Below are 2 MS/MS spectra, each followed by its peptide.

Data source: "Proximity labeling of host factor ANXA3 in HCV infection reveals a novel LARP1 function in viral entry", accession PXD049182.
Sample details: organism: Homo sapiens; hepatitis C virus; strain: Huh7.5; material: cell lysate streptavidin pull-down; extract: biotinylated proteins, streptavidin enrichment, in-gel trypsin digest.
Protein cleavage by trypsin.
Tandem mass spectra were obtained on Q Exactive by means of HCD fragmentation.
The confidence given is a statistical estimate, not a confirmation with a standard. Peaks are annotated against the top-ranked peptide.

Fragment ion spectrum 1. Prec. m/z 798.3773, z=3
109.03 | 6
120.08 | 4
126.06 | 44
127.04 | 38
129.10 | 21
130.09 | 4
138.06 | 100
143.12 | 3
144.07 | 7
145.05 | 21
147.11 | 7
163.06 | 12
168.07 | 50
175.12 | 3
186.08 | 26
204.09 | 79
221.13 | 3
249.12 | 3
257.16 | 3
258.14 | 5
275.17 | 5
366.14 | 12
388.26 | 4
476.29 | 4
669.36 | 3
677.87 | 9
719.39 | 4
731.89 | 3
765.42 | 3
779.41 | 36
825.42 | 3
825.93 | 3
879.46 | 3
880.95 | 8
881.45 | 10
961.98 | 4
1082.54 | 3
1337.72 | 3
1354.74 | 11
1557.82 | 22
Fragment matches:
138.06,HexNAc fragment
204.09,HexNAc
168.07,HexNAc-2H2O
779.41,Y1²⁺
186.08,HexNAc-H2O
1557.82,Y1
129.10,y1-H2O
366.14,HexHexNAc
1354.74,Y0
881.45,Y2²⁺ iso1
677.87,Y0²⁺
880.95,Y2²⁺
144.07,HexNAc fragment
147.11,y1
258.14,y2-NH3
275.17,y2
388.26,y3
120.08,immonium F
476.29,b4
961.98,Y3²⁺
130.09,y1-NH3
719.39,b6-H2O
257.16,y2-H2O
879.46,y7
765.42,y6
221.13,a2
249.12,b2
Peptide call: FTKVNFTEIQK with an N-glycan of about 1038 Da, composition not settled
Estimated probability: 90%

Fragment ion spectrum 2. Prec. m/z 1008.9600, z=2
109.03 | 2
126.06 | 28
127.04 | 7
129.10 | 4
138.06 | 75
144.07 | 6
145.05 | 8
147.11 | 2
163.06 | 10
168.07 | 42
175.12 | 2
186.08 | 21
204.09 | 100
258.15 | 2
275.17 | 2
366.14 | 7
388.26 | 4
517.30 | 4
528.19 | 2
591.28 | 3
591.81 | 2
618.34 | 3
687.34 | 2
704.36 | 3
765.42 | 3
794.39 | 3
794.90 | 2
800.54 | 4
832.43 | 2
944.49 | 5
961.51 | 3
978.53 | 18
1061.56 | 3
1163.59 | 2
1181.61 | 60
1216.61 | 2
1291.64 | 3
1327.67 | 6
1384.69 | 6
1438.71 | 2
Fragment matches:
204.09,HexNAc
138.06,HexNAc fragment
1181.61,Y1
168.07,HexNAc-2H2O
186.08,HexNAc-H2O
978.53,Y0
366.14,HexHexNAc
1384.69,Y2
144.07,HexNAc fragment
1327.67,Y1+Fuc
388.26,y3
129.10,y1-H2O
517.30,y4
765.42,y6
591.28,b5
704.36,b6
618.34,y5
687.34,b6-NH3
528.19,Hex2HexNAc
147.11,y1
258.15,y2-NH3
275.17,y2
832.43,b7
Peptide call: VN[+1038.3751]FTEIQK
Estimated probability: 90%